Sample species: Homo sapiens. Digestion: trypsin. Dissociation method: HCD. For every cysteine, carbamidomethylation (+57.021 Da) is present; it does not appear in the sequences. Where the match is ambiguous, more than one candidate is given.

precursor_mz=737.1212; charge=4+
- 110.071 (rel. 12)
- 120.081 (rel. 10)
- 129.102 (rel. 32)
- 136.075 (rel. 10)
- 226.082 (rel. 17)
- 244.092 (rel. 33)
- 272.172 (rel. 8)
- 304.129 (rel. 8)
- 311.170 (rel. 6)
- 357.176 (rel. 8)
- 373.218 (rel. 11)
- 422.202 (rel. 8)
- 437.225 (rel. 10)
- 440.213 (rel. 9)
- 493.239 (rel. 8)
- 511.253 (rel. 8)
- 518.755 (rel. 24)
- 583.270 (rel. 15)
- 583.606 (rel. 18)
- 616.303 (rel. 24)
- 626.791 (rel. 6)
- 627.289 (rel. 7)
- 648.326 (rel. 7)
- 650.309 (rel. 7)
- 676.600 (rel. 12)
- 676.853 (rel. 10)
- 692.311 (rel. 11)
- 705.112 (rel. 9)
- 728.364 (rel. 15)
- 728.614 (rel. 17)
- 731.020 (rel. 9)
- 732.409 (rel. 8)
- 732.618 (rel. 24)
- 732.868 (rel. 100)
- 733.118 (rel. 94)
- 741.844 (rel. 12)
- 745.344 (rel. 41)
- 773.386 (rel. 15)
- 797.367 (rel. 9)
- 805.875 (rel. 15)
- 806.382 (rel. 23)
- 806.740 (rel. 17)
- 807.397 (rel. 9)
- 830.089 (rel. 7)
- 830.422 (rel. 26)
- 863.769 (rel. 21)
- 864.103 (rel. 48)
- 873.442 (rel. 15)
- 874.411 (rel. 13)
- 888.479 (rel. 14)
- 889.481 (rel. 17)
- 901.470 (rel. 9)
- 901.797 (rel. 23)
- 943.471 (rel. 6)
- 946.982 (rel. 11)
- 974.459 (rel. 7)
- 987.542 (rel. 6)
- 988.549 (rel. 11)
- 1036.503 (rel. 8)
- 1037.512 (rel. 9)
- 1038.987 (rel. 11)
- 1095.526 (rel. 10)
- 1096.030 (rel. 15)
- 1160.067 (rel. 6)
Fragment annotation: 272.17 (y2 +PR); 373.22 (y3 +T); 616.30 (y5 +NE); 745.34 (y6 +E); 873.44 (y7 +K); 437.23 (y7^2+); 1036.50 (y8 +Y); 518.76 (y8^2+); 583.27 (y9^2+ +E); 626.79 (y10^2+ +S); 692.31 (y11^2+ +M); 741.84 (y12^2+ +V); 805.88 (y13^2+ +Q); 874.41 (y14^2+ +H); 974.46 (y16^2+ +SI); 1038.99 (y17^2+ +E); 1095.53 (y18^2+ +L); 773.39 (y19^3+ +K); 830.09 (y21^3+ +AV); 863.77 (y22^3+ +T); 901.47 (y23^3+ +L); 244.09 (b2 +EN); 357.18 (b3 +L); 797.37 (y13-17^2+); 226.08 (b2-18); 440.21 (b4-18); 511.25 (b5-18); 946.98 (b17-17^2+); 732.62 (parent-18^4+); 732.87 (parent-17^4+); 110.07 (immonium H); 136.08 (immonium Y); 627.29 (y10^2+ iso1); 733.12 (parent-17^4+ iso1); 806.38 (y13^2+ iso1); 864.10 (y22^3+ iso1); 901.80 (y23^3+ iso1); 1037.51 (y8 iso1); 1096.03 (y18^2+ iso1)
Likeliest peptide: ENLTAVKLESIHQVMSEYKENETPR
P(correct): 99%
Competing matches: nothing close
PTMs: none | Chemical formula: C126H205N35O44S | Calculated mass: 2944.4600 Da | Matched intensity: 72% | Bonds covered: 19 of 24 | Protein's organism: Homo sapiens | Order not shown by the fragments: E1-N2, A5-V6, S10-I11, N21-E22, P24-R25